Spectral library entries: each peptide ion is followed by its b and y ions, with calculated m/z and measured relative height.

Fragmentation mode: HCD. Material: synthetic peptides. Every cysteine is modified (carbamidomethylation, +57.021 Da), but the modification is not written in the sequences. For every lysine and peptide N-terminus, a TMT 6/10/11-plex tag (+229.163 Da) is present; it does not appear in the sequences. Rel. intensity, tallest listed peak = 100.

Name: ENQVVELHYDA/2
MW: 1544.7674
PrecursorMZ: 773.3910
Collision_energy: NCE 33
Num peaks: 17
205.082 2 y2
359.213 5 b1
368.145 3 y3
473.256 4 b2
505.204 27 y4
589.822 49 b8²⁺
601.314 21 b3
618.288 7 y5
671.354 12 b9²⁺
700.383 42 b4
728.867 32 b10²⁺
747.331 3 y6
799.451 28 b5
846.399 1 y7
928.494 100 b6
1041.578 88 b7
1178.637 3 b8

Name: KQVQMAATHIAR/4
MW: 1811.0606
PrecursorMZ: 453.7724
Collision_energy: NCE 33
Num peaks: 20
175.119 50 y1
246.156 24 y2
248.653 41 y4²⁺
294.218 6 b1²⁺
299.177 15 y5²⁺
334.696 6 y6²⁺
358.247 26 b2²⁺
359.240 68 y3
407.781 32 b3²⁺
435.734 3 y8²⁺
471.810 100 b4²⁺
496.299 44 y4
537.331 65 b5²⁺
572.849 82 b6²⁺
597.347 24 y5
608.368 56 b7²⁺
658.892 26 b8²⁺
668.384 24 y6
739.421 12 y7
870.461 6 y8

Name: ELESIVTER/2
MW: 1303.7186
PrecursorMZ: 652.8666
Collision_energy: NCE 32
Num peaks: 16
175.119 99 y1
304.162 7 y2
359.213 53 b1
405.209 9 y3
472.297 24 b2
504.278 11 y4
601.339 48 b3
617.362 8 y5
688.371 81 b4
704.394 50 y6
801.456 100 b5
833.436 30 y7
900.524 73 b6
946.520 64 y8
1001.572 24 b7
1130.614 41 b8

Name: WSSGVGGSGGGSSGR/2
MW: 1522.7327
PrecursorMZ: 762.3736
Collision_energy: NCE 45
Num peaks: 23
175.119 95 y1
232.140 26 y2
319.172 17 y3
406.204 14 y4
416.250 78 b1
463.226 13 y5
503.282 39 b2
520.247 13 y6
577.269 19 y7
590.314 34 b3
647.335 100 b4
664.301 14 y8
721.322 14 y9
746.403 37 b5
778.344 38 y10
803.425 21 b6
860.446 24 b7
877.412 10 y11
934.434 21 y12
947.478 10 b8
1021.466 19 y13
1061.521 6 b10
1108.498 36 y14

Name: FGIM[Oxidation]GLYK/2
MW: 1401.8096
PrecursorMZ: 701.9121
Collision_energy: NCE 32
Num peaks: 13
376.276 87 y1
377.239 89 b1
434.260 59 b2
539.339 68 y2
547.344 100 b3
652.423 17 y3
709.445 84 y4
751.401 11 b5
856.480 34 y5
864.485 26 b6
969.564 9 y6
1026.586 51 y7
1027.548 34 b7